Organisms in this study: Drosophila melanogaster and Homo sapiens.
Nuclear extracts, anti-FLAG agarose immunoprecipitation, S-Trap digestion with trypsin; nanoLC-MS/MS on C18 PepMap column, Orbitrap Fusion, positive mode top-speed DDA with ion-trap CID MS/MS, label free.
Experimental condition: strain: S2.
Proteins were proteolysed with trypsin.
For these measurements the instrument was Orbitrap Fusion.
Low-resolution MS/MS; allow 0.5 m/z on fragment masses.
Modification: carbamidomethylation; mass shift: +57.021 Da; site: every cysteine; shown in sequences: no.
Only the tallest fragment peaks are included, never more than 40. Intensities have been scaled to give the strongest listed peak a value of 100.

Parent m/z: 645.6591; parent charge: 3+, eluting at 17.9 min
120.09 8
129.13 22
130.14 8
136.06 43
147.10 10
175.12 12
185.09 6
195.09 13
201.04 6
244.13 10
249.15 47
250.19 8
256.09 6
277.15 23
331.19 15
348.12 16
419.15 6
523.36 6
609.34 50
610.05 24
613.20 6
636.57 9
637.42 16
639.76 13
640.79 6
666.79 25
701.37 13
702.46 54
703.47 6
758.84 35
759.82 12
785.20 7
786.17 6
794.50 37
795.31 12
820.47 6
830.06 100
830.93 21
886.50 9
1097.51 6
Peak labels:
* 830.06 = y17^2+
* 702.46 = y14^2+
* 609.34 = y12^2+ or b13^2+
* 249.15 = a2
* 136.06 = imm(Y)
* 794.50 = y16^2+
* 758.84 = y15^2+
* 666.79 = y13^2+
* 277.15 = b2
* 348.12 = b3
* 331.19 = y2
* 701.37 = y6-NH3 or b7-NH3
* 639.76 = parent-H2O^3+
* 175.12 = y1
* 886.50 = y18^2+
* 419.15 = b4
Putative IDs:
1. YLAALADGGGQSIGTNDRR: almost certain, 99%
Modifications: none
Molecular formula: C80H131N27O29
Calculated mass: 1933.9606 Da
Matched intensity: 67%
Cleavages seen: 8 of 18
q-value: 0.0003
Order taken from the database: D7-D17